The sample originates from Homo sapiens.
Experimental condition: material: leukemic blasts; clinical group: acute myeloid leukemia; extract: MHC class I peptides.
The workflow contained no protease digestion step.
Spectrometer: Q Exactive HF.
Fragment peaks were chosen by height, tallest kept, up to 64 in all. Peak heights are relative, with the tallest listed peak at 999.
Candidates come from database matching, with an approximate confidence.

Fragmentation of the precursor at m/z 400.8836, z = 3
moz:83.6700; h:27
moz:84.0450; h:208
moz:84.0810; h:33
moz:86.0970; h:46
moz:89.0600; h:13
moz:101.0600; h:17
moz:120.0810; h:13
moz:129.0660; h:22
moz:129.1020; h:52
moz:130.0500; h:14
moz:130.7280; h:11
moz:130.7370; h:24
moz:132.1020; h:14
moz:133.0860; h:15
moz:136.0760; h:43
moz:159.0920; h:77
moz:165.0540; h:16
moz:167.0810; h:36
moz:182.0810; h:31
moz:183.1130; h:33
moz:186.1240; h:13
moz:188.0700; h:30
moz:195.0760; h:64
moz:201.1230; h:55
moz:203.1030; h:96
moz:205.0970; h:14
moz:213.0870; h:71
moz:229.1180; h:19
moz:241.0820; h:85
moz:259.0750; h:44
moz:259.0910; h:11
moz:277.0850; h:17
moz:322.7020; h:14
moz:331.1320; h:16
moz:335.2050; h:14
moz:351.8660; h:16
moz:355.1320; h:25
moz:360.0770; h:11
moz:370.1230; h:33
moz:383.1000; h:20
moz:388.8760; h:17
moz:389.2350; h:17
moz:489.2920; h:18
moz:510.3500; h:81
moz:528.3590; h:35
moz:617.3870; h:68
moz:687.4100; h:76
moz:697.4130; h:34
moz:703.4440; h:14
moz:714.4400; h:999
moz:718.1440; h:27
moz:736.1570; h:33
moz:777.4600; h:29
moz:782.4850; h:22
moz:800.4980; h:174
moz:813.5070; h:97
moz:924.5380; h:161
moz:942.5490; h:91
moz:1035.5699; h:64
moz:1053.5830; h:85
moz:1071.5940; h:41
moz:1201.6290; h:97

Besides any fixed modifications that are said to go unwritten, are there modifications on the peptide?
No, nothing to report.

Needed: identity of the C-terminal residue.
W, that is, tryptophan.

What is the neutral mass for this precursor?
Evaluating 3 × (m/z − 1.00728) gives 1199.629 Da.

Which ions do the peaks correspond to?
y1 205.0970; y3 489.2920; y4 617.3870; y5 714.4400; y6 813.5070; y7 942.5490; y8 1071.5940; b2 259.0910; y5-NH3 697.4130; y7-H2O 924.5380; y8-H2O 1053.5830; b2-H2O 241.0820; b3-H2O 370.1230; int(EV-CO) 201.1230; int(EV) 229.1180; int(PKRK) 510.3500; E-H2O immonium 84.0450; K-NH3 immonium 84.0810; W immonium 159.0920

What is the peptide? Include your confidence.
EEEVPKRKW
Probability correct: 99%

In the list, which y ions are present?
y1, y3, y4, y5, y6, y7 and y8.

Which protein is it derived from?
Genetic suppressor element 1 (GSE1, Q14687), residues 1115 to 1123.

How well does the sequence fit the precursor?
The error is -0.7 ppm relative to the theoretical m/z of 400.8839.